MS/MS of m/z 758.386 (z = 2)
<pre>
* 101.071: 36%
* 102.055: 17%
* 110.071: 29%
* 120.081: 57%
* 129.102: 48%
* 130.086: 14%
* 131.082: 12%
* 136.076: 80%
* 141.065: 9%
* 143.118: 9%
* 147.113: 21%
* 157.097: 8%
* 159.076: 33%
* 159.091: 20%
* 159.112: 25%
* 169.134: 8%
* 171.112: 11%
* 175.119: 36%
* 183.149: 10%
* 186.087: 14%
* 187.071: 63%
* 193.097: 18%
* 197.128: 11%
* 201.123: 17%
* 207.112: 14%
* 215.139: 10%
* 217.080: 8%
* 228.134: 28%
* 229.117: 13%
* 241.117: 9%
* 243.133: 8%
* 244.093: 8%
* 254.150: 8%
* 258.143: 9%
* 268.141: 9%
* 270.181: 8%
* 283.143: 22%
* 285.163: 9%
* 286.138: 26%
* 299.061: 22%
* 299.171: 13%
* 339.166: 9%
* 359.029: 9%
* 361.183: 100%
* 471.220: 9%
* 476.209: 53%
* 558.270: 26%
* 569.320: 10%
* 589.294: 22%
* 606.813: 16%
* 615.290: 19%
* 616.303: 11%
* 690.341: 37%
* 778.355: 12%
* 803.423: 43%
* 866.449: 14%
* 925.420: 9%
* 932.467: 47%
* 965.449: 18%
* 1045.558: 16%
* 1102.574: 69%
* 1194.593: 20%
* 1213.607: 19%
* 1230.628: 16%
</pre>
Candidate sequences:
1. DAVQGLELTLN[Deamidated]GER - high, 99%
Modified residues: deamidation on N11 | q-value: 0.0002 | Species: Drosophila melanogaster | Observed mass: 1514.757 Da
Fragment ions: 101.07 imm Q; 102.06 imm E; 143.12 internal AV-CO; 159.08 a2; 171.11 internal AV; 175.12 y1; 186.09 internal QG; 187.07 b2; 197.13 internal LT-H2O; 201.12 internal LN[Deamidated]-CO; 215.14 internal LT; 228.13 internal VQ; 229.12 internal LN[Deamidated]; 243.13 internal LE; 258.14 a3; 286.14 b3; 299.17 internal AVQ; 361.18 y3; 471.22 b5; 476.21 y4; 589.29 y5; 606.81 y11-H2O++; 690.34 y6; 803.42 y7; 932.47 y8; 1045.56 y9; 1102.57 y10; 1194.59 b12-H2O; 1213.61 y11-NH3; 1230.63 y11

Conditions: The origin of the sample is Drosophila melanogaster. Digestion: trypsin. The fragmentation method was HCD, and the measurements were made on Q Exactive.